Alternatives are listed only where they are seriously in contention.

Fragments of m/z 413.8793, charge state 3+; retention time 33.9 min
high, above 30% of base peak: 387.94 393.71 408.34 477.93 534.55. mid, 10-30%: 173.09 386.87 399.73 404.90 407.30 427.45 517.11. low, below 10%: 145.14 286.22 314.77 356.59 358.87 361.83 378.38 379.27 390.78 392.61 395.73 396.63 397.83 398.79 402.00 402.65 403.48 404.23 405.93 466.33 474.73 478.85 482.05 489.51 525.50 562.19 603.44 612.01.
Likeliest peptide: [+43.0058]-EITHIHYQR, 85%
Chemical formula: C54H82N18O16; Precursor mass error: +0.4 ppm; Explained intensity: 50%; Protein match: Contactin-1 (Cntn1, P12960); Protein positions: 552-560; Taxon: Mus musculus
Explained peaks: 466.33: y3, 603.44: y4, 358.87: y5++, 427.45: y6++, 477.93: y7++, 534.55: y8++, 173.09: b1, 387.94: b6++, 145.14: a1, 408.34: prec-H2O+++

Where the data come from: Species sampled: Mus musculus. Digestion was done with trypsin. Instrument = Orbitrap Fusion ETD; fragmentation = CID. Expect fragment mass errors of up to 0.5 m/z.